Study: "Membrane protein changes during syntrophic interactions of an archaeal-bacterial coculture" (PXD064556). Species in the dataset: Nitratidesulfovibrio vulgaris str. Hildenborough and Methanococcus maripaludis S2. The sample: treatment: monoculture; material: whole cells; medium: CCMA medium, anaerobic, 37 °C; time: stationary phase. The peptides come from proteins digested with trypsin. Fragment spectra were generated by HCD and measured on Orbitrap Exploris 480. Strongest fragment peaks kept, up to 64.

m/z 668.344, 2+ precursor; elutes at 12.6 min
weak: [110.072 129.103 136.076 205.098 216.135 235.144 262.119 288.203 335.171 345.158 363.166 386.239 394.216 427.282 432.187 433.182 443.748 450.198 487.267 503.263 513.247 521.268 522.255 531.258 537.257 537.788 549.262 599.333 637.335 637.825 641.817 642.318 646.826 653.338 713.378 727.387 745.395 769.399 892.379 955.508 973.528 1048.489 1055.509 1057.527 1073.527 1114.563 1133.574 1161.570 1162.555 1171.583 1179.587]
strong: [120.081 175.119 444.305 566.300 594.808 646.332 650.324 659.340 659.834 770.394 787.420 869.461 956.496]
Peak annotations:
- 120.081: Imm-F
- 175.119: y1
- 205.098: b2
- 262.119: b3
- 288.203: y2
- 335.171: a4
- 345.158: b4-H2O
- 363.166: b4
- 394.216: y7++
- 427.282: y3-NH3
- 432.187: b5-H2O
- 443.748: y8++
- 444.305: y3
- 450.198: b5
- 487.267: y9++
- 531.258: b6-H2O
- 537.788: y10++
- 549.262: b6
- 566.300: y11++
- 594.808: y12++
- 599.333: y5-NH3
- 659.340: parent-H2O++
- 659.834: parent-NH3++
- 713.378: y6-NH3
- 769.399: y7-H2O
- 770.394: y7-NH3
- 787.420: y7
- 869.461: y8-NH3
- 892.379: b10
- 955.508: y9-H2O
- 956.496: y9-NH3
- 973.528: y9
- 1048.489: b11
- 1057.527: y10-NH3
- 1114.563: y11-NH3
- 1133.574: a12
- 1161.570: b12
- 1171.583: y12-NH3
ID: FGGTSVGNGDRIR - 0.99
PTMs: none | Elemental formula: C55H90N20O19 | Theoretical neutral mass: 1334.6691 Da | Matched intensity: 77% | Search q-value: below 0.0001 | From protein: Aspartokinase (lysC, Q6LYH4) | Position in protein: 7-19 | Taxon: Methanococcus maripaludis | Measured neutral mass: 1334.673 Da | Order not shown by the fragments: G7-D10